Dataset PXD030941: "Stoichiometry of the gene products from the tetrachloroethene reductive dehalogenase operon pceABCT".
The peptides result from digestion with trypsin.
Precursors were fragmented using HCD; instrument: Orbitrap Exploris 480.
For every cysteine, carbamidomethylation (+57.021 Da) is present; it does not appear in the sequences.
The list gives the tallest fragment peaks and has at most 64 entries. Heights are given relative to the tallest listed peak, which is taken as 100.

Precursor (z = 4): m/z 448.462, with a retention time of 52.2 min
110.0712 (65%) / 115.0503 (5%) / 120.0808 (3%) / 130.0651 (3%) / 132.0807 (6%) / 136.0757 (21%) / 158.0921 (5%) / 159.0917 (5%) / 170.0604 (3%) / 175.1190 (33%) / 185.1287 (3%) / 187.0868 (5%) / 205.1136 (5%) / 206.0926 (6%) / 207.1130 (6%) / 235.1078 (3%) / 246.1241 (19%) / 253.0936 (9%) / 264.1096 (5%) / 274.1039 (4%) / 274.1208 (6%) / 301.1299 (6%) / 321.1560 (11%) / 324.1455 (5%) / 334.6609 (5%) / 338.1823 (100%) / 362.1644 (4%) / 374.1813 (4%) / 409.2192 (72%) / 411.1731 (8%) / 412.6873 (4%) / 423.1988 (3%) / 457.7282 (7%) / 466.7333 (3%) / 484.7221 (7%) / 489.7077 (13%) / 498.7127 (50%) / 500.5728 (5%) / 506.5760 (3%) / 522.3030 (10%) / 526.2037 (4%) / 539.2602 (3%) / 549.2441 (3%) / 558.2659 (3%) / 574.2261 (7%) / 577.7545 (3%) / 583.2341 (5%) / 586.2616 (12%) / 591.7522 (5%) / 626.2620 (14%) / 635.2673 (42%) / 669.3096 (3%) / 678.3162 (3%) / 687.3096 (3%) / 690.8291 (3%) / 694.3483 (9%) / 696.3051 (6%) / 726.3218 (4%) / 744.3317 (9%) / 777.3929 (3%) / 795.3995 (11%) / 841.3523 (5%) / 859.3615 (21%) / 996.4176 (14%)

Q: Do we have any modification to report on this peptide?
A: Modifications to report: none.

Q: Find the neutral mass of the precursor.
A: In daltons, 1789.819, from (m/z − 1.00728) × 4.

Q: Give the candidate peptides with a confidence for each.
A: SWHDGLYHTGDLAYR (high)

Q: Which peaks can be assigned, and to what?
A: {"110.07": "imm H", "136.08": "imm Y", "158.09": "y_1-NH3", "159.09": "imm W", "175.12": "y_1", "185.13": "internal LA", "205.11": "y_3 2+", "206.09": "b_3 2+", "207.11": "internal AY-CO", "235.11": "internal AY", "246.12": "a_2", "253.09": "internal HD", "274.10": "internal TGD", "274.12": "b_2", "301.13": "internal YH", "321.16": "y_2-NH3", "324.15": "internal WH", "338.18": "y_2", "409.22": "y_3", "411.17": "b_3", "423.20": "internal HDGL", "457.73": "y_8-H2O 2+", "466.73": "y_8 2+", "506.58": "y_13 3+", "522.30": "y_4", "526.20": "b_4", "539.26": "y_9-H2O 2+", "549.24": "b_9 2+", "577.75": "b_10 2+", "626.26": "b_11-H2O 2+", "635.27": "b_11 2+", "690.83": "y_12 2+", "694.35": "y_6", "696.31": "b_6", "777.39": "y_7-H2O", "795.40": "y_7"}